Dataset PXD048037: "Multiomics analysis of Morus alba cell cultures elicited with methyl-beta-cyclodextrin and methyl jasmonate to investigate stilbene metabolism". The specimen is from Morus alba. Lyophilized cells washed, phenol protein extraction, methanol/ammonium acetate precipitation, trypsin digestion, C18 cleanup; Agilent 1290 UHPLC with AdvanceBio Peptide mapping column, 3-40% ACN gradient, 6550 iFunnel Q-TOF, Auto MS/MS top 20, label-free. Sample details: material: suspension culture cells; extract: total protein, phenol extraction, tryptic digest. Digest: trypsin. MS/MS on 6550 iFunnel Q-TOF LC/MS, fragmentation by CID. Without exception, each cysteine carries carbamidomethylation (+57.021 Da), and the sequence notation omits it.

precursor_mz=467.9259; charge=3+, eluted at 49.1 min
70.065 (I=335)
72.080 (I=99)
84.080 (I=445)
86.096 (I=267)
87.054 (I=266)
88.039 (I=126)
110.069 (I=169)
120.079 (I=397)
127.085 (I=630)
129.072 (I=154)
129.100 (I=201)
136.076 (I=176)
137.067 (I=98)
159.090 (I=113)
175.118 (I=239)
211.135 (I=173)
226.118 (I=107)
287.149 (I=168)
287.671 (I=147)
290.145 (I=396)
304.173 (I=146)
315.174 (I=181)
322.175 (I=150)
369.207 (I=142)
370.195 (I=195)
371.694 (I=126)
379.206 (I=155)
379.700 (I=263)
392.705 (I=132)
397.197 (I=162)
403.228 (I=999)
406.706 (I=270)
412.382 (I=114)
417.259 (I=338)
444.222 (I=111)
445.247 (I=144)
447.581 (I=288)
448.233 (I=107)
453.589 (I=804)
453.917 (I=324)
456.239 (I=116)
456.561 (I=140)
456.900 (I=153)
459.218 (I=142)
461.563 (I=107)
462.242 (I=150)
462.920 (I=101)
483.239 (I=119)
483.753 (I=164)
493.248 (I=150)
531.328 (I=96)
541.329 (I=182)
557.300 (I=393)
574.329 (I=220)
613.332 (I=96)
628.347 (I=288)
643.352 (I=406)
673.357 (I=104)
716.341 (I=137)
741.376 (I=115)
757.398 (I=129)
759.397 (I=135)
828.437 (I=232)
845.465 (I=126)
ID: FRLPENAK(+43.01)IDR
Assignment confidence: good, 90%
Mods: carbamylation on K8 | Calculated monoisotopic mass: 1400.7524 Da | Matched intensity: 46% | Bond coverage: 8 of 10 | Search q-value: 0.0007 | Stretches of unproven order: F1-R2, P4-E5
Fragment assignments:
y(1): 175.118
y(2): 290.145
y(3): 403.228
y(4): 574.329
y(4) 2+: 287.671
y(6): 759.397
y(8) 2+: 493.248
b(2): 304.173
b(3): 417.259
b(5): 643.352
b(6): 757.398
b(6) 2+: 379.206
b(7): 828.437
y(4)-NH3: 557.300
y(5)-NH3: 628.347
y(6)-NH3 2+: 371.694
b(2)-NH3: 287.149
b(6)-H2O 2+: 370.195
prec-NH3 3+: 462.242
imm. P: 70.065
imm. L/I: 86.096
imm. N: 87.054
imm. D: 88.039
imm. F: 120.079